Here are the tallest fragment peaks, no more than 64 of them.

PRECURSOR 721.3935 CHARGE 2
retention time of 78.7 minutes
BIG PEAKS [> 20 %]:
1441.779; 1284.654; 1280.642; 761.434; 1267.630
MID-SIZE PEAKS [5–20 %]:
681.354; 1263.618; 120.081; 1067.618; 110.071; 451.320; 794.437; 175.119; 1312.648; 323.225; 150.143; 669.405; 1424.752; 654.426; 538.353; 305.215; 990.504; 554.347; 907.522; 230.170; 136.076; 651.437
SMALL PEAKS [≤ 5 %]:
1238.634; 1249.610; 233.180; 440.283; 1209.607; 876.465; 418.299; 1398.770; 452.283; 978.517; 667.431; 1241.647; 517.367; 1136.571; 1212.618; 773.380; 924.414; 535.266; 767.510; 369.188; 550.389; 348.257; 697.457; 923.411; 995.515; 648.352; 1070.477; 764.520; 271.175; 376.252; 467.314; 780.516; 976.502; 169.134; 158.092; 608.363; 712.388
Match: [+304.2071]-FNDLISC[+57.0215]IR (very strong, 99%)
Elemental formula: C57[13C]7H105N15[15N]2O18S | Calculated monoisotopic mass: 1440.7720 Da | Error: +0.3 ppm | Intensity explained: 34% | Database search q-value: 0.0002 | Source protein: SLIT-ROBO Rho GTPase-activating protein 1 (Srgap1, F1M287) | Taxon: Rattus norvegicus | Precursor neutral mass: 1440.772 Da
Peak assignments: {"120.081": "F immonium", "158.092": "y1-17", "175.119": "y1", "271.175": "y2-17", "305.215": "cleaved tag", "452.283": "b1", "535.266": "y4", "648.352": "y5", "681.354": "b3", "712.388": "precursor-18^2", "761.434": "y6", "794.437": "b4", "876.465": "y7", "907.522": "b5", "990.504": "y8", "1136.571": "b7-18", "1441.779": "precursor"}

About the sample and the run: Species sampled: Rattus norvegicus. Recorded for this sample: material: hippocampus; time: aged (70 weeks old at start); tmt mix: ethanol gavage and water gavage rats; fraction: 12. The protein sample was treated with trypsin for digestion. Spectra were acquired on Q Exactive HF.